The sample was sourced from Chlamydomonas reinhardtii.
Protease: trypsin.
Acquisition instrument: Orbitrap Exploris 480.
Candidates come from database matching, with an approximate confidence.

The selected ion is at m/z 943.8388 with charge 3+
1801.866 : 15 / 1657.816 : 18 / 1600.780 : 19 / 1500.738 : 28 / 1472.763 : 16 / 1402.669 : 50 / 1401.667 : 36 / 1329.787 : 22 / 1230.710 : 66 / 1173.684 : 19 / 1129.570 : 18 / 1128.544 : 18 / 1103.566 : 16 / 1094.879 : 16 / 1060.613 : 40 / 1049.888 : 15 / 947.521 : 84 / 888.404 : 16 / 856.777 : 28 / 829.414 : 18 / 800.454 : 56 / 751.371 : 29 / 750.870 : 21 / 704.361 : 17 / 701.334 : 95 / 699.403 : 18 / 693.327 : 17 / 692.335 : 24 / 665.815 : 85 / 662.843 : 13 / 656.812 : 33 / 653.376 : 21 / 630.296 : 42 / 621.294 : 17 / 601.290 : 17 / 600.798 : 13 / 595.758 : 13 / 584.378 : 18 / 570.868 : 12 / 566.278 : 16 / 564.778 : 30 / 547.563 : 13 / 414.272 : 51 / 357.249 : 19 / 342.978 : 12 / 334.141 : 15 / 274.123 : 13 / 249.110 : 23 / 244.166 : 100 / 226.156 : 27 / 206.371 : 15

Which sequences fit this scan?
EAELTNGRWAMAAVVGILFTDAVGLPK
Confidence: 99%

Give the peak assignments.
m/z 226.156: y2-H2O+
m/z 244.166: y2+
m/z 274.123: internal AMA
m/z 357.249: y3+
m/z 414.272: y4+
m/z 564.778: b10++
m/z 584.378: y6+
m/z 621.294: b11-H2O++
m/z 630.296: b11++
m/z 656.812: b12-H2O++
m/z 665.815: b12++
m/z 692.335: b13-H2O++
m/z 699.403: y7+
m/z 701.334: b13++
m/z 750.870: b14++
m/z 751.371: b14++ isotope
m/z 800.454: y8+
m/z 947.521: y9+
m/z 1060.613: y10+
m/z 1128.544: b10+
m/z 1173.684: y11+
m/z 1230.710: y12+
m/z 1329.787: y13+
m/z 1401.667: b13+
m/z 1402.669: b13+ isotope
m/z 1500.738: b14+

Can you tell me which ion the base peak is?
m/z 244.166 is identified as y2+, representing the last 2 residues (PK), charge 1+.

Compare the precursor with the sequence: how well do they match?
The theoretical m/z is 943.8371, which gives an error of +1.8 ppm.